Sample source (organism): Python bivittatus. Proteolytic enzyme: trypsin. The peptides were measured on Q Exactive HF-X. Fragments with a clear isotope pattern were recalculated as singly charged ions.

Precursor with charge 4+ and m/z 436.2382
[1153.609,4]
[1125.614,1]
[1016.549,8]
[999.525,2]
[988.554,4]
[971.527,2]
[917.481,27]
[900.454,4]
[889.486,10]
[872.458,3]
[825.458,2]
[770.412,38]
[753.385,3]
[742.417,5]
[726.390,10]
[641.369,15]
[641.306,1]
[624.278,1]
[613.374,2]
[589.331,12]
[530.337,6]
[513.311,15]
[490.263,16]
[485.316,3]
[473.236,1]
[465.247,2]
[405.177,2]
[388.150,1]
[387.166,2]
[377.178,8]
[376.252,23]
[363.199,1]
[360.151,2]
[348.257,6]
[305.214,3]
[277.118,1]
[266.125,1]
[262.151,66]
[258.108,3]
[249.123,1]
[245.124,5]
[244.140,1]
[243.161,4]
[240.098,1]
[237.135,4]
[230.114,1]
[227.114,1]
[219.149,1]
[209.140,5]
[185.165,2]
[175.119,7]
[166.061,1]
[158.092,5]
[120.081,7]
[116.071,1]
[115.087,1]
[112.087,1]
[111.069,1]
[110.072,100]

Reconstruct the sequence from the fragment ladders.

For the precursor at m/z 436.2382 in charge state 4+, the neutral mass is 1740.924 Da.

y series, C-terminal end first, starting from the mass of water plus a proton (19.018):
y1 175.119: +156.101 = R
y2 262.151: +87.032 = S
y3 377.178: +115.027 = D
y4 490.263: +113.085 = L/I
y5 589.331: +99.068 = V
y6 726.390: +137.059 = H
y7 825.458: +99.068 = V
Last y -> MH+ (whole peptide): 916.47 = a gap of unknown composition

b fragments, read from the N-terminus, starting with one proton (1.007):
b1 376.252: +375.245 = A with the terminal +304.21
b2 513.311: +137.059 = H
b3 641.369: +128.058 = Q
b4 770.412: +129.043 = E
b5 917.481: +147.069 = F
b6 1016.549: +99.068 = V
b7 1153.609: +137.060 = H

Record: peptide [TMTpro]-AHQEFVHVLDSR, matched; mass 1740.923 Da, calculated. Caveat: nothing in these steps tells L from I.

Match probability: 99%
Matched peaks: 110.072 -> H immonium, 112.087 -> R-NH3 immonium, 120.081 -> F immonium, 158.092 -> y1-NH3, 175.119 -> y1, 209.140 -> VH-CO internal, 230.114 -> QE-CO internal, 237.135 -> VH internal, 240.098 -> QE-H2O internal, 244.140 -> y2-H2O, 245.124 -> y2-NH3, 249.123 -> EF-CO internal, 258.108 -> QE internal, 262.151 -> y2, 266.125 -> HQ internal, 277.118 -> EF internal, 305.214 -> whole tag, 348.257 -> a1, 360.151 -> y3-NH3, 376.252 -> b1, 377.178 -> y3, 387.166 -> QEF-H2O internal, 405.177 -> QEF internal, 465.247 -> HVLD internal, 473.236 -> y4-NH3, 485.316 -> a2, 490.263 -> y4, 513.311 -> b2, 589.331 -> y5, 613.374 -> a3, 641.369 -> b3, 726.390 -> y6, 742.417 -> a4, 753.385 -> b4-NH3, 770.412 -> b4, 825.458 -> y7, 889.486 -> a5, 900.454 -> b5-NH3, 917.481 -> b5, 988.554 -> a6, 999.525 -> b6-NH3, 1016.549 -> b6, 1125.614 -> a7, 1153.609 -> b7